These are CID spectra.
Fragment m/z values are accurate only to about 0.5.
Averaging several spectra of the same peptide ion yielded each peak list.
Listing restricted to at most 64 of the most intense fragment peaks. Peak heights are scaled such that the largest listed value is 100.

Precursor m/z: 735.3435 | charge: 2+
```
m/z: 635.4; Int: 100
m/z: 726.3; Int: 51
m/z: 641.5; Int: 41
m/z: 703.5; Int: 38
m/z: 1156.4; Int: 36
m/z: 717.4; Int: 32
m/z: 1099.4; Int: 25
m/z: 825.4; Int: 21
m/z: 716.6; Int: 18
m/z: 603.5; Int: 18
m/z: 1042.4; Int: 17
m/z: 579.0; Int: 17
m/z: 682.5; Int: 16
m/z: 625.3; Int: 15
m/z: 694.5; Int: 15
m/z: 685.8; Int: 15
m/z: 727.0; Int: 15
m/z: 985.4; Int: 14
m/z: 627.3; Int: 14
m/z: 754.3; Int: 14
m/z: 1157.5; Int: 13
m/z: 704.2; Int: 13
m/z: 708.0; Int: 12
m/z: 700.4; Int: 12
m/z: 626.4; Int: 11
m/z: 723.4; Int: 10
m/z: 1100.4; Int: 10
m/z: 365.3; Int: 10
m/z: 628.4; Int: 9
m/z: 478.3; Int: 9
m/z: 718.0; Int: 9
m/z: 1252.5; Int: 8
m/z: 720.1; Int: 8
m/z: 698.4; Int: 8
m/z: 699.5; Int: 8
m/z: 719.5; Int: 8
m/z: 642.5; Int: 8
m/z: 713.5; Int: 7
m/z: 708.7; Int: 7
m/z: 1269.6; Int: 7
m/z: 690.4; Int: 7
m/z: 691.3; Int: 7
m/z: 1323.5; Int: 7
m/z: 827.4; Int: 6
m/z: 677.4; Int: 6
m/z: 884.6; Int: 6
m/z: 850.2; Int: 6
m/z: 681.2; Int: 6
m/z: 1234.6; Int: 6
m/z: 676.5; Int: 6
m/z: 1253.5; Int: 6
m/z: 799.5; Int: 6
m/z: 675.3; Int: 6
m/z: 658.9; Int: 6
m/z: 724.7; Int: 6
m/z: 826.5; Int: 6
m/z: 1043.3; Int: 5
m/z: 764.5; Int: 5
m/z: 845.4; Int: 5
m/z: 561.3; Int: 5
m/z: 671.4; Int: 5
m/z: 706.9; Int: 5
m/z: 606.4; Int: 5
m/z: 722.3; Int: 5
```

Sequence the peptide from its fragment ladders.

The uncharged mass of the precursor at m/z 735.3435 (2+) is 1468.672 Da.

y series, reading in from the C-terminus, initial value water plus a proton (19.018):
y 365.3: +346.3 = an unassigned stretch
y 478.3: +113.0 = L/I
y 625.3: +147.0 = a mass that would fit F, or M(+15.99)
y 754.3: +129.0 = E
y 825.4: +71.1 = A
y 985.4: +160.0 = a gap that could be C + G
y 1042.4: +57.0 = G
y 1099.4: +57.0 = G
y 1156.4: +57.0 = G
y 1269.6: +113.2 = L/I
Beyond the last y ion, up to the whole peptide (MH+): 200.1 = a gap that could be A + E, or C + P, or L/I + S, or T + V

The b series goes from the N-terminus, and its starting value is a proton (1.007):
b 845.4: +844.4 = an unassigned stretch
b 1252.5: +407.1 = an unassigned stretch
b 1323.5: +71.0 = A
The last b ion falls 128.2 short of MH+ minus water, which corresponds to K/Q

Across the two ladders, b 1252.5 to the complement of y 365.3: 147.1 = a mass that would fit F, or M(+15.99)

Sequence with mass gaps: [200.1 Da]LGGG[160.0 Da]AE[147.0 Da]L[147.1 Da]A(K/Q). I and L are not distinguished.

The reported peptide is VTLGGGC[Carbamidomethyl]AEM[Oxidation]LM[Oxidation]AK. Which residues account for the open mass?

200.1: VT, 200.116 by calculation
160.0: C[Carbamidomethyl], 160.031 by calculation
147.0: M[Oxidation], 147.035 by calculation
147.1: M[Oxidation], 147.035 by calculation
The peptide's calculated mass is 1468.672 Da.

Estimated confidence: 0.99
Fragment matches: y3 365.3 | y4 478.3 | y5 625.3 | y6 754.3 | y7 825.4 | y8 985.4 | y9 1042.4 | y10 1099.4 | y11 1156.4 | y11(2+) 579.0 | y12 1269.6 | y12(2+) 635.4 | y13(2+) 685.8 | b9 845.4 | b12 1252.5 | b13 1323.5 | b7-18 627.3 | b8-18 698.4 | b9-18 827.4 | b12-18 1234.6 | parent-18(2+) 726.3 | y7 13C 826.5 | y9 13C 1043.3 | y10 13C 1100.4 | y11 13C 1157.5 | b12 13C 1253.5